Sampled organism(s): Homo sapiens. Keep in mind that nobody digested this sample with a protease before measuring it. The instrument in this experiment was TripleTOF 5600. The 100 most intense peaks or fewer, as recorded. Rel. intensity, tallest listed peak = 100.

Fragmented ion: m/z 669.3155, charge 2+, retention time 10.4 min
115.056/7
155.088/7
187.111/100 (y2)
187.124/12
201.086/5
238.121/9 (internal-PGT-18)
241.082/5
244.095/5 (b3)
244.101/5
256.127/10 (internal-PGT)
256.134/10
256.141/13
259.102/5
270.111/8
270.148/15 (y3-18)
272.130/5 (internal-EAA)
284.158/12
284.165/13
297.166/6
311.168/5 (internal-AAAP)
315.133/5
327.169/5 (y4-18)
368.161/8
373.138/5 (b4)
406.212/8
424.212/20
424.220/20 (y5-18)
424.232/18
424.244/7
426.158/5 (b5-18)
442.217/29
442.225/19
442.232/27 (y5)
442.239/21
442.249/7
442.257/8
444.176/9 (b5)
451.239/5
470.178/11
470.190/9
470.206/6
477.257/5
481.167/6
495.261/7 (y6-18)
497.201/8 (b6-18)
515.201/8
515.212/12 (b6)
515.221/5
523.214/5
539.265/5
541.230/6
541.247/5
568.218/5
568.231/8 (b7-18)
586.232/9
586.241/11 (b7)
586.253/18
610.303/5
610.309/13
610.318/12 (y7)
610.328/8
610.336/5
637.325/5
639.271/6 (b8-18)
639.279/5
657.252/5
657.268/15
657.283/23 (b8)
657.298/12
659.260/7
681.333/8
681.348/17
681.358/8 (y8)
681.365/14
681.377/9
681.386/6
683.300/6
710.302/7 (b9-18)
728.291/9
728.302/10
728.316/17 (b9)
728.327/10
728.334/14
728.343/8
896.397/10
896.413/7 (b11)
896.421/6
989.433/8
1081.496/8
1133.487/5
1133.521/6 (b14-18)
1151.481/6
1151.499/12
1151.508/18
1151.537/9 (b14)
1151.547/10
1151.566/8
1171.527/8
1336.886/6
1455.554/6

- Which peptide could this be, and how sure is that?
  GGEEAAAAAPAPGTPA (confidence 0.99)

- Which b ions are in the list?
  b3, b4, b5, b6, b7, b8, b9, b11 and b14.

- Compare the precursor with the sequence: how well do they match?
  The mass error is -7.1 ppm, as the calculated m/z is 669.3202.

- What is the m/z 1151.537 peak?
  m/z 1151.537 corresponds to b14, i.e. the first 14 residues (GGEEAAAAAPAPGT), charge 1+.

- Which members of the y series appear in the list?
  y2, y5, y7 and y8.